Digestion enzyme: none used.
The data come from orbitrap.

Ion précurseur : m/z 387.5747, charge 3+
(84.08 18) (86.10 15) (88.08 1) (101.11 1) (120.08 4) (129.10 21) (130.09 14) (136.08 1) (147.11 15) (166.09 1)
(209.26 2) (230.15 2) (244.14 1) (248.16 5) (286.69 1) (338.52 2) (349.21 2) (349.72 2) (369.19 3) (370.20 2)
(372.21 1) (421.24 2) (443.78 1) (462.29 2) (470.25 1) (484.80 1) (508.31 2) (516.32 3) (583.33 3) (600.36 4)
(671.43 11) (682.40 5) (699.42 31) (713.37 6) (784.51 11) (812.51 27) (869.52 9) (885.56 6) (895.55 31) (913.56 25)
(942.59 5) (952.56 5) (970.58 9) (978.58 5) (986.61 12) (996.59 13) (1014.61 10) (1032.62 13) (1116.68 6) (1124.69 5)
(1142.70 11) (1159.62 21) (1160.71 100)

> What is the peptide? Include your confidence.
RRSSLVITTK
Match probability: 99%

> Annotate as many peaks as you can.
84.08 Imm-K-NH3, 86.10 Imm-L/I, 101.11 Imm-K, 129.10 y(1)-H2O, 130.09 y(1)-NH3, 147.11 y(1), 230.15 y(2)-H2O, 244.14 b(4)^2, 248.16 y(2), 349.21 y(3), 462.29 y(4), 470.25 b(4)-NH3, 583.33 b(5)-NH3, 600.36 b(5), 671.43 a(6), 682.40 b(6)-NH3, 699.42 b(6), 784.51 a(7), 812.51 b(7), 885.56 a(8), 895.55 b(8)-H2O, 913.56 b(8), 986.61 a(9), 996.59 b(9)-H2O, 1014.61 b(9), 1160.71 p